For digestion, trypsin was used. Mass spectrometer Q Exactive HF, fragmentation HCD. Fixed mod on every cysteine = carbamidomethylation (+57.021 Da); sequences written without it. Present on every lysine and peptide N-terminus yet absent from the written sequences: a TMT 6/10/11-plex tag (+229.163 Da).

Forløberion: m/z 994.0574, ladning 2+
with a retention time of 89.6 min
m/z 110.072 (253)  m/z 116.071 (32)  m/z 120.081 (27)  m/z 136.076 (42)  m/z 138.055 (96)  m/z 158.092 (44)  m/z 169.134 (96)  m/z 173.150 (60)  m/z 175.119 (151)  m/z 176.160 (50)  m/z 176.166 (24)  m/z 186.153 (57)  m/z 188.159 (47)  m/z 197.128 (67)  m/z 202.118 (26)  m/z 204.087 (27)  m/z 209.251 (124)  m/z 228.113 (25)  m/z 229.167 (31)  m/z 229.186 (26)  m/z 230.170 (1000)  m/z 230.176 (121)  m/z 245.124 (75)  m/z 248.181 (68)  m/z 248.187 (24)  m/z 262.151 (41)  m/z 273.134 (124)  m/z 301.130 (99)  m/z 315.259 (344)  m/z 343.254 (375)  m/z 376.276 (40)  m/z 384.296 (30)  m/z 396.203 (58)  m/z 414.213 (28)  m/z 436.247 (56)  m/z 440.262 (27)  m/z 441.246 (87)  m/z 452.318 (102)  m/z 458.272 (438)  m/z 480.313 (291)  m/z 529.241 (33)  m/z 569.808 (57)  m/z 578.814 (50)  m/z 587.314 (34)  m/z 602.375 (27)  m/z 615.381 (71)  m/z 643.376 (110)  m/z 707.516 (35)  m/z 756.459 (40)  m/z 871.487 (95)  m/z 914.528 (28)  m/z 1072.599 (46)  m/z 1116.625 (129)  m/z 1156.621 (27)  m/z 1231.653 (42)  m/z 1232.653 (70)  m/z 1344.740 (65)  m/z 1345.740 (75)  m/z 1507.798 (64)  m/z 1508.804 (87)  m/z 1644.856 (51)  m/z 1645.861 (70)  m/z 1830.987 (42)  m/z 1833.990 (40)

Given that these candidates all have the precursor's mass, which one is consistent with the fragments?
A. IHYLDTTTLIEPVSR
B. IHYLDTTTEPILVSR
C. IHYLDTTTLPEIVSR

Candidate A, IHYLDTTTLIEPVSR. In terms of matched b and y ions, the counts are 15 for A, 13 for B and 13 for C.

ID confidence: 0.99
Assignments: whole tag (230.170); y4+ (458.272); b1+ (343.254); a1+ (315.259); b2+ (480.313); immonium H (110.072); y1+ (175.119); y10+ (1116.625); internal-HY-CO (273.134); b3+ (643.376); a2+ (452.318); internal-HY (301.130); internal-PV-CO (169.134); b5+ (871.487); y13+ isotope (1508.804); y4-NH3+ (441.246); y2-NH3+ (245.124); y12+ isotope (1345.740); a3+ (615.381); y14+ isotope (1645.861); internal-PV (197.128); y12+ (1344.740); y13+ (1507.798); y14+ (1644.856); b8-H2O++ (578.814); y1-NH3+ (158.092); immonium Y (136.076); y11+ (1231.653); y2+ (262.151); b4+ (756.459); y5+ (587.314); internal-HYLD (529.241); internal-HYL (414.213); y8+ (914.528); b8-H2O+ (1156.621); y4-H2O+ (440.262)